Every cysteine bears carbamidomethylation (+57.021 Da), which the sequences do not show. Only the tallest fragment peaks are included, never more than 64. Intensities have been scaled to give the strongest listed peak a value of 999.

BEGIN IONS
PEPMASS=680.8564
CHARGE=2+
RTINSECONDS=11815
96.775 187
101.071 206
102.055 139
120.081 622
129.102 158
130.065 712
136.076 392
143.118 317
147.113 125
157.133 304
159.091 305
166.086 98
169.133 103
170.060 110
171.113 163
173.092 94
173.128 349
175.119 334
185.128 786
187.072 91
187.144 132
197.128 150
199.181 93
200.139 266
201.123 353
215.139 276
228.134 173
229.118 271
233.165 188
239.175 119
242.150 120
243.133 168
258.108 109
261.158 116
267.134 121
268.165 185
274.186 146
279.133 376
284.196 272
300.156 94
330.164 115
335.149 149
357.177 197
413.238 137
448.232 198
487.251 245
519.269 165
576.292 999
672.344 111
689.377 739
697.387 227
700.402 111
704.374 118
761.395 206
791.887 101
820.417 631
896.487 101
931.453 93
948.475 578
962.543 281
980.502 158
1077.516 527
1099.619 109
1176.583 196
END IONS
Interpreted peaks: 175.119 [y1], 335.149 [y2], 448.232 [y3], 519.269 [y4], 576.292 [y5], 689.377 [y6], 820.417 [y7], 948.475 [y8], 1077.516 [y9], 1176.583 [y10], 185.128 [b2], 284.196 [b3], 413.238 [b4], 672.344 [b6], 931.453 [y8-NH3], 157.133 [a2], 242.150 [int. LGA], 300.156 [int. AVE], 357.177 [int. VEQ], 101.071 [immonium Q], 102.055 [immonium E]
Peptide candidates:
#1 LAVEQMLGALCR - very high, 99%
Modifications: only the fixed ones
Elemental formula: C57H101N17O17S2
Mass error: -1.5 ppm
Intensity explained: 44%
Bond coverage: 10 of 11
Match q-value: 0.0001
Neutral mass: 1359.698 Da

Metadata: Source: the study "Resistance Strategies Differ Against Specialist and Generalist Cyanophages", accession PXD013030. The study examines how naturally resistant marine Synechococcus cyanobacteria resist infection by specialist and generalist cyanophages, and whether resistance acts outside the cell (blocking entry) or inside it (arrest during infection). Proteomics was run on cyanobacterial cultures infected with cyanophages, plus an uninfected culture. Sample details: organism: Synechococcus; treatment: cyanophage infection. The enzyme used for digestion was trypsin. The mass spectrometer used was Q Exactive, with HCD as the fragmentation method.